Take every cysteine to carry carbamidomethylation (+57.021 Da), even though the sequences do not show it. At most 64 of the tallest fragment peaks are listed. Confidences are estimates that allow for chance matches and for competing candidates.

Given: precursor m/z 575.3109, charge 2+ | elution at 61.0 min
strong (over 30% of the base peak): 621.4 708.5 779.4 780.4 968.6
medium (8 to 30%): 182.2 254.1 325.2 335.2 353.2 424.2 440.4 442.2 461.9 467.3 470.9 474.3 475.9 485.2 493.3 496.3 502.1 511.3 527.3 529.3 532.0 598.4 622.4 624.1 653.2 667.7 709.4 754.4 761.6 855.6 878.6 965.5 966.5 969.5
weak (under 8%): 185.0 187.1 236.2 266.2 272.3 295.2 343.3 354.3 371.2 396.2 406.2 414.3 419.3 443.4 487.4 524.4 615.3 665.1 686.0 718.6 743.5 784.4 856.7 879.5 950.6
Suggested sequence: SPSVASPKTLY
Reliability: 99%
Other possibilities: none
Chemical formula: C52H84N12O17 | Calculated mass: 1148.6077 Da | Mass error: -0.4 ppm | Share of listed intensity explained: 69% | Protein: 3-isopropylmalate dehydratase (leu2, O14289) | Location: 2-12 | Taxon: Schizosaccharomyces pombe | Observed mass: 1148.607 Da | Order not fixed by the main ion series: none
Peak labels: 182.2 -> y1+, 295.2 -> y2+, 396.2 -> y3+, 524.4 -> y4+, 621.4 -> y5+, 708.5 -> y6+, 779.4 -> y7+, 878.6 -> y8+, 965.5 -> y9+, 532.0 -> y10++, 185.0 -> b2+, 272.3 -> b3+, 371.2 -> b4+, 442.2 -> b5+, 529.3 -> b6+, 754.4 -> b8+, 855.6 -> b9+, 968.6 -> b10+, 254.1 -> b3-H2O+, 353.2 -> b4-H2O+, 424.2 -> b5-H2O+, 511.3 -> b6-H2O+, 950.6 -> b10-H2O+, 343.3 -> a4+, 414.3 -> a5+, 598.4 -> a7+, 443.4 -> b5+ 13C, 622.4 -> y5+ 13C, 709.4 -> y6+ 13C, 780.4 -> y7+ 13C, 856.7 -> b9+ 13C, 879.5 -> y8+ 13C, 966.5 -> y9+ 13C, 969.5 -> b10+ 13C

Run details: Taxonomy: Schizosaccharomyces pombe OY26. Cells lysed in RIPA with protease inhibitors, short in-gel run on 4-12% Bis-Tris gel, reduction/alkylation, in-gel digestion (AspN or GluC, 16 h), C18 StageTip desalting; nanoLC C18 110 min gradient, Orbitrap Elite, top-20 CID in ion trap. Experimental condition: strain: oy26; material: whole cell lysate; extract: in-gel digest with AspN. Protein cleavage by Asp-N. Fragmentation by CID; spectra measured on LTQ Orbitrap Elite. Fragment m/z values are accurate only to about 0.5.